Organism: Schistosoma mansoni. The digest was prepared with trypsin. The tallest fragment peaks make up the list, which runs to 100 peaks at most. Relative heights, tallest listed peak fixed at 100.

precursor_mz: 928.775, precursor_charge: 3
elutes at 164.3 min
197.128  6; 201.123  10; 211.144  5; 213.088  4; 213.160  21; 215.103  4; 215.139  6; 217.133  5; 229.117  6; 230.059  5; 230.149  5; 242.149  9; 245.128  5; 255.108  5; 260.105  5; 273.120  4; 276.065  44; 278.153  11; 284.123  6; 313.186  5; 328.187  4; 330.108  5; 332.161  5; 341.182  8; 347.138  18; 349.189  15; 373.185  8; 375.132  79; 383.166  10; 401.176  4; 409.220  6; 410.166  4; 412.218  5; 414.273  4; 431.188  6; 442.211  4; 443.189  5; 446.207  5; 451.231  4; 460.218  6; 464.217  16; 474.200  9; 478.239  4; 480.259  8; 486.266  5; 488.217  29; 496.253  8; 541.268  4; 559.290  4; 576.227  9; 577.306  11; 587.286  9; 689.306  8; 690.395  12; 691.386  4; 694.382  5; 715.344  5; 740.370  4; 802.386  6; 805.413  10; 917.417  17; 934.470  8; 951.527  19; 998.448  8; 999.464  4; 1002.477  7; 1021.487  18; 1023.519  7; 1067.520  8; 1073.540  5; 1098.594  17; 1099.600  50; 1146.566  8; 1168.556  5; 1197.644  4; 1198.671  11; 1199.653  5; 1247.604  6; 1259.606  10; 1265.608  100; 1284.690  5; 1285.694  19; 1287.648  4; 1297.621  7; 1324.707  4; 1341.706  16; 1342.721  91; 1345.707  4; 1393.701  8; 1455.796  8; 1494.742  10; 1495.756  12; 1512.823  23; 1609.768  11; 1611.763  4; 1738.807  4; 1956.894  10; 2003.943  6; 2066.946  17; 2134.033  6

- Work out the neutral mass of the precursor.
  It is 2783.303 Da, since (m/z − 1.00728) × 3 gives that value.

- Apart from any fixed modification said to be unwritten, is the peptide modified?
  Yes. On the peptide: carbamidomethylation on C3 and oxidation on M9.

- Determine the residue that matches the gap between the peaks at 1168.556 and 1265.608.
  The residue matching the gap of 97.052 is proline (P), residue mass 97.053.

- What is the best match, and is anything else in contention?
  IVC(+57.02)DVIQAM(+15.99)EDTKPFSEDLLDAMK [firm, 99%]

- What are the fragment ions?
  213.160 (b2+) | 278.153 (y2+) | 313.186 (int. IQA) | 328.187 (int. DVI) | 332.161 (y3-NH3+) | 347.138 (int. QAM(+15.99)) | 349.189 (y3+) | 375.132 (int. VC(+57.02)D) | 446.207 (y4-H2O+) | 464.217 (y4+) | 474.200 (int. VC(+57.02)DV) | 488.217 (b4+) | 559.290 (y5-H2O+) | 576.227 (int. PFSED) | 577.306 (y5+) | 587.286 (b5+) | 805.413 (y7+) | 1021.487 (y9+) | 1168.556 (y10+) | 1247.604 (y11-H2O+) | 1265.608 (y11+) | 1393.701 (y12+) | 1494.742 (y13+) | 1495.756 (y13+ iso1) | 1609.768 (y14+) | 1738.807 (y15+) | 1956.894 (y17+) | 2066.946 (y18-H2O+) | 2134.033 (y19-CH4SO+)

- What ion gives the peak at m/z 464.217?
  The identity of the m/z 464.217 peak is y4+: the last 4 residues (DAMK), charge 1+.

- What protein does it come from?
  Putative trimeric G-protein alpha o subunit (A0A3Q0KCR4), residues 107 to 130 (other genes whose proteins hold it: 1).

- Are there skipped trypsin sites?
  No site was missed.

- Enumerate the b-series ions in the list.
  b2, b4 and b5.